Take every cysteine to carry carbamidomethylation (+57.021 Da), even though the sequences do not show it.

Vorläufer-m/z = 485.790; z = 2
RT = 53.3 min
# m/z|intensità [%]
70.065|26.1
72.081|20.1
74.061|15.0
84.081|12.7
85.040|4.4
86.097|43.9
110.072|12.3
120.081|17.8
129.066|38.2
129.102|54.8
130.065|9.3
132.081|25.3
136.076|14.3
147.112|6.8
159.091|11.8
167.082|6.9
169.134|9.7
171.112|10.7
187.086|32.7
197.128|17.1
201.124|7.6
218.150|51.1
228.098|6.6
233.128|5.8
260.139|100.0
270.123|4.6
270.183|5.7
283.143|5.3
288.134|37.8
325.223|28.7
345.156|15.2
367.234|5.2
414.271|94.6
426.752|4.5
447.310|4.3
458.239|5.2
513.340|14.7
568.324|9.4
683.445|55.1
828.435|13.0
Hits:
1. TWGLVPVKA	99%
Chemical formula: C47H75N11O11; Calculated mass: 969.5648 Da; Intensity explained: 69%; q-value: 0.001; Organism: Sordaria macrospora; Precursor neutral mass: 969.565 Da; Cleavage: one end was not made by the enzyme; Order not fixed by the main ion series: T1-W2, P6-V7, K8-A9
Ion assignments:
70.065  immonium P
72.081  immonium V
74.061  a1
84.081  immonium K-17
86.097  immonium L/I
159.091  immonium W
169.134  VP-28 internal
171.112  GL internal
197.128  VP internal
201.124  y2-17
218.150  y2
260.139  a2
270.123  b2-18
270.183  GLV internal
288.134  b2
325.223  PVK internal
345.156  b3
367.234  GLVP internal
414.271  y4
426.752  y8-17^2
458.239  b4
513.340  y5
683.445  y7

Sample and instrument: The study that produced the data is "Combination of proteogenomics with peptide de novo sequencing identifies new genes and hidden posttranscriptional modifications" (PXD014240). The sample was prepared from Sordaria macrospora. Sample conditions: strain: R19027 (wild type); genotype: wild type; genome: PRJNA391581; material: mycelium; time: 7 days; medium: BMM liquid medium; method: trypsin digestion, pH 8. Protease: trypsin.